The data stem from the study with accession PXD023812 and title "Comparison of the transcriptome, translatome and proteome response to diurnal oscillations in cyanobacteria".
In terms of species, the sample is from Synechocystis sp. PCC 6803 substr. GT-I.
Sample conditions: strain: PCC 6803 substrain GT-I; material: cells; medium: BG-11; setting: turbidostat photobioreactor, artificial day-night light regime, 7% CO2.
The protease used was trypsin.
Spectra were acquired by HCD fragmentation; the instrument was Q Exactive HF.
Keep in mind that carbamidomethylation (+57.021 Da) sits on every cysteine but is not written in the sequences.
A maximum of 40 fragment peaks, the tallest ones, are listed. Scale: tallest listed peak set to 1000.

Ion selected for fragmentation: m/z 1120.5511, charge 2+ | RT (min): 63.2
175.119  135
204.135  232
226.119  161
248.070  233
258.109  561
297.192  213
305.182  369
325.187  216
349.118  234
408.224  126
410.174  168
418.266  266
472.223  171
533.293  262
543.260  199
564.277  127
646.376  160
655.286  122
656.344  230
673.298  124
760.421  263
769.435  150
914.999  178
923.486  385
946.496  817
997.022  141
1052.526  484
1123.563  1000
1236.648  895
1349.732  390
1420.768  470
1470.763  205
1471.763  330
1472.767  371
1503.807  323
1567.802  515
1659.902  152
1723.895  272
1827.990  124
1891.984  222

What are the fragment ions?
204.135 (y(2)); 305.182 (y(3)); 418.266 (y(4)); 533.293 (y(5)); 646.376 (y(6)); 760.421 (y(7)); 923.486 (y(8)); 1052.526 (y(9)); 1123.563 (y(10)); 1236.648 (y(11)); 1349.732 (y(12)); 1420.768 (y(13)); 1567.802 (y(14)); 1723.895 (y(16)); 1891.984 (y(18)); 946.496 (y(18)^2); 997.022 (y(19)^2); 248.070 (b(2)); 349.118 (b(3)); 673.298 (b(7)); 1503.807 (y(14)-CH4SO); 1659.902 (y(16)-CH4SO); 1827.990 (y(18)-CH4SO); 655.286 (b(7)-H2O); 226.119 (PAG internal); 325.187 (PAGV internal); 472.223 (PAGVM[Oxidation] internal); 543.260 (PAGVM[Oxidation]A internal)

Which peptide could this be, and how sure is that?
SCTPAGVM[Oxidation]ALLAEYNLDLTGK - 0.99